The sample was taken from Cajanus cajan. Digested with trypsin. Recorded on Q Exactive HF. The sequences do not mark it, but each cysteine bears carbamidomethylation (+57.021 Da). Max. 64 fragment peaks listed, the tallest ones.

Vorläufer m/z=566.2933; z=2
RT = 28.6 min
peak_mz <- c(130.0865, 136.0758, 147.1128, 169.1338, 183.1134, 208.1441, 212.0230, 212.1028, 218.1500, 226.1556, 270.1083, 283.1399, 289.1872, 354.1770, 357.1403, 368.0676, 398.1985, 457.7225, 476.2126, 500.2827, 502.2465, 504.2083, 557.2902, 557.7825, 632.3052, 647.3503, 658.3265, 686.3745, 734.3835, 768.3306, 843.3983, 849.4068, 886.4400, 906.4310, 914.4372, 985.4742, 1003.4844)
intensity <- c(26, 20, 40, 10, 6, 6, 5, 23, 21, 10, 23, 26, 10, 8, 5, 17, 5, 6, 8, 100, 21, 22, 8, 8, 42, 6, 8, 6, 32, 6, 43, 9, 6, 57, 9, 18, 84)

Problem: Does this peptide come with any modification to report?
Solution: No.

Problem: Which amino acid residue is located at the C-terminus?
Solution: K, lysine.

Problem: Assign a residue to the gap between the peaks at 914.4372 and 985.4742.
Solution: The residue matching the gap of 71.0370 is alanine (A), residue mass 71.0371.

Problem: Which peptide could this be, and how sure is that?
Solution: KPGDSFPNAAK (very high)

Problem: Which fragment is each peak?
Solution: 130.09 (y(1)-NH3), 147.11 (y(1)), 208.14 (b(2)-H2O), 212.10 (int(PN)), 218.15 (y(2)), 226.16 (b(2)), 270.11 (int(PGD)), 283.14 (int(PNA)), 289.19 (y(3)), 354.18 (int(PNAA)), 357.14 (int(PGDS)), 457.72 (b(9) 2+), 500.28 (y(5)), 502.25 (y(10) 2+), 504.21 (int(PGDSF)), 557.29 (p-H2O 2+), 557.78 (p-NH3 2+), 632.31 (b(6)), 647.35 (y(6)), 734.38 (y(7)), 843.40 (b(8)), 849.41 (y(8)), 886.44 (a(9)), 906.43 (y(9)), 914.44 (b(9)), 985.47 (b(10)), 1003.48 (y(10))

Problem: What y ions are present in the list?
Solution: y1, y2, y3, y5, y6, y7, y8, y9 and y10.